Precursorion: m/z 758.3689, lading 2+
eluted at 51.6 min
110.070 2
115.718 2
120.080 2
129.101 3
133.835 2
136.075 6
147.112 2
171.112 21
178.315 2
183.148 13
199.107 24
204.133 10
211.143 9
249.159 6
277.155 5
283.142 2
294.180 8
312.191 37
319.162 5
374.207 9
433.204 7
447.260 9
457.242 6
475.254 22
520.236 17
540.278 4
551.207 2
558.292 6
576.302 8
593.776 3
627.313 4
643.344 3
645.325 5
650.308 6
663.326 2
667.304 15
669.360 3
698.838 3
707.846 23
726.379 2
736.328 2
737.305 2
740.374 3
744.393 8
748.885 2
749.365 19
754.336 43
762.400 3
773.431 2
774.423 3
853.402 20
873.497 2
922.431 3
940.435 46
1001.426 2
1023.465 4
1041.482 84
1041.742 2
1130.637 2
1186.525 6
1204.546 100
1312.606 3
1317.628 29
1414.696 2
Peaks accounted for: y1 (147.11); y2 (204.13); y3 (319.16); y4 (433.20); y5 (520.24); y6 (667.30); y7 (754.34); y8 (853.40); y9 (940.44); y10 (1041.48); y11 (1204.55); y12 (1317.63); y13++ (707.85); b2 (199.11); b3 (312.19); b4 (475.25); b5 (576.30); b7 (762.40); b12 (1312.61); y1-H2O (129.10); y7-H2O (736.33); y7-NH3 (737.31); y9-H2O (922.43); y10-H2O (1023.47); y11-H2O (1186.53); y11-H2O++ (593.78); y12-H2O++ (650.31); y13-H2O++ (698.84); b3-H2O (294.18); b4-H2O (457.24); b5-H2O (558.29); b6-H2O (645.33); b7-H2O (744.39); a2 (171.11); a4 (447.26); p-H2O++ (749.37); int. PI-CO (183.15); int. PI (211.14); int. IY-CO (249.16); int. IY (277.16); int. PIY (374.21); immonium F (120.08); immonium Y (136.08)
Interpretation: TPIYTSVSFSNDGK (very high, 99%)
Modifications: none | Precursor mass error: -1.3 ppm | Matched intensity: 93% | Backbone bonds with an ion: 13 of 13 | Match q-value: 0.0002 | Order taken from the database: none

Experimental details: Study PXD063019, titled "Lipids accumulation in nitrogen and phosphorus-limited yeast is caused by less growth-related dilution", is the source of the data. The study covers Yarrowia lipolytica and Rhodotorula toruloides. Sample details: strain: IFO0880; material: cells; method: label-free data-dependent acquisition, Orbitrap Fusion Lumos. The protease here was trypsin. Which fragmentation method? HCD.